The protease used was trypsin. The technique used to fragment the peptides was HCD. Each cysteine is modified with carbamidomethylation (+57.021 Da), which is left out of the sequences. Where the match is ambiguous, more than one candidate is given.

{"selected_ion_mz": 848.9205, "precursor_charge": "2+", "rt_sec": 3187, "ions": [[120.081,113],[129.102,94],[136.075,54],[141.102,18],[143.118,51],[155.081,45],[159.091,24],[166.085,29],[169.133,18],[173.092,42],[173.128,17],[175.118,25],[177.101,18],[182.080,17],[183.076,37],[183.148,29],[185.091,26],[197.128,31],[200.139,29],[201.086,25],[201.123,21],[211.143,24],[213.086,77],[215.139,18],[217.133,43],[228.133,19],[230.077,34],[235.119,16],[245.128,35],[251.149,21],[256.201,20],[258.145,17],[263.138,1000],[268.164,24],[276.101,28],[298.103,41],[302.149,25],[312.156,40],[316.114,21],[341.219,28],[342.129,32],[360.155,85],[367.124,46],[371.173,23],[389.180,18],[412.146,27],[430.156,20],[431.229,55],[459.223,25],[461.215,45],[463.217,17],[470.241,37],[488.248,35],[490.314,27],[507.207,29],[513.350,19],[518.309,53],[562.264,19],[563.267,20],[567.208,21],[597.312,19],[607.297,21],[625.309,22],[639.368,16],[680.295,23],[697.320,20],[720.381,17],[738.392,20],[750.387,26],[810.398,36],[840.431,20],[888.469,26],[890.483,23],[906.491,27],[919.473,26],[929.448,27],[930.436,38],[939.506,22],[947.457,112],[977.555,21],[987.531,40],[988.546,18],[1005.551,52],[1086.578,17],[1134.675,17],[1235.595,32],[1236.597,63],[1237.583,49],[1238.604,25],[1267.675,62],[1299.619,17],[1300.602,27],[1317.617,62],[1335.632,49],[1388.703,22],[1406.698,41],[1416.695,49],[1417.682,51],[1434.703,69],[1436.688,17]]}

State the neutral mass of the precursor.
The value is 1695.826 Da, the product of (m/z − 1.00728) and 2.

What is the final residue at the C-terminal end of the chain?
Phenylalanine, F.

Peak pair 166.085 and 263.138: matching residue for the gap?
A gap of 97.053 fits proline (P), residue mass 97.053.

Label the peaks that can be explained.
263.138 = y2; 120.081 = Imm-F; 947.457 = b9; 1434.703 = b14; 1267.675 = y12; 1317.617 = b13-H2O; 431.229 = y4-H2O; 518.309 = internal PGILH; 1417.682 = b14-NH3; 1416.695 = b14-H2O; 1335.632 = b13; 155.081 = internal PG; 173.092 = a2; 298.103 = b3-H2O; 1406.698 = a14; 930.436 = b9-NH3; 183.076 = b2-H2O; 810.398 = b8; 488.248 = y5-H2O; 245.128 = y2-H2O; 230.077 = internal DN; 197.128 = internal VP; 166.085 = y1; 412.146 = b4-H2O; 929.448 = b9-H2O; 750.387 = y7; 201.086 = b2; 302.149 = internal PFG; 268.164 = internal PGI; 316.114 = b3; 251.149 = internal LH; 567.208 = b6-NH3; 697.320 = b7; 430.156 = b4; 169.133 = internal VP-CO; 389.180 = internal PFGS; 235.119 = internal HP

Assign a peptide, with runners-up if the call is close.
EADNPGILHPFGSVPF - 0.99

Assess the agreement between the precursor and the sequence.
The computed m/z is 848.9201; the error is therefore +0.5 ppm.

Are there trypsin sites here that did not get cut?
Zero missed sites.